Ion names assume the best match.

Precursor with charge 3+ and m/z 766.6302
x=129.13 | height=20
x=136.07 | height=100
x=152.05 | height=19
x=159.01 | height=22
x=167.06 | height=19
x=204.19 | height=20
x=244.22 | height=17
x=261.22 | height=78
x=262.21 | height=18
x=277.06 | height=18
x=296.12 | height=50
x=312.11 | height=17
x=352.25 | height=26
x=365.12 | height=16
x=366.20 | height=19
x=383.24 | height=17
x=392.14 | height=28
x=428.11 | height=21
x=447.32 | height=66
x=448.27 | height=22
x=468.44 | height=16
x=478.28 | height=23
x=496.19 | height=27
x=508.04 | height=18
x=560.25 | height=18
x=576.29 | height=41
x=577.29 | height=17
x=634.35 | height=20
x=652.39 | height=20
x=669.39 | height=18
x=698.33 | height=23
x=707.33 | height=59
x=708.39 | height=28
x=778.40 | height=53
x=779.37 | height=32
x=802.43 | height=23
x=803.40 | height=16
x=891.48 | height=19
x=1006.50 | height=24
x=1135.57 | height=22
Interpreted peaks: y2 +GK at 204.19, y3 +G at 261.22, y4 +W at 447.32, y5 +E at 576.29, y6 +M at 707.33, y7 +A at 778.40, y8 +L at 891.48, y9 +D at 1006.50, y10 +E at 1135.57, y1-H2O at 129.13, y3-NH3 at 244.22, b2-H3PO4 at 167.06, b3-H3PO4 at 296.12, b4-H3PO4 at 383.24, b5-H3PO4 at 496.19, a3 at 366.20, immonium W at 159.01, y4+i at 448.27, y5+i at 577.29, y6+i at 708.39, y7+i at 779.37
Interpretation: S[+79.9663]PESLSS[+79.9663]PAM[+15.9949]EDLAMEWGGK - moderate or S[+79.9663]PESLS[+79.9663]SPAM[+15.9949]EDLAMEWGGK - very low
Same sequence; the site is what is uncertain.
Source protein: Microtubule-associated protein 1A (Map1a, Q9QYR6)
Organism: Mus musculus
Observed mass: 2296.869 Da

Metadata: Species sampled: Mus musculus. MS instrument: Orbitrap Fusion Lumos. The fragment scans are low resolution (about ±0.5 m/z).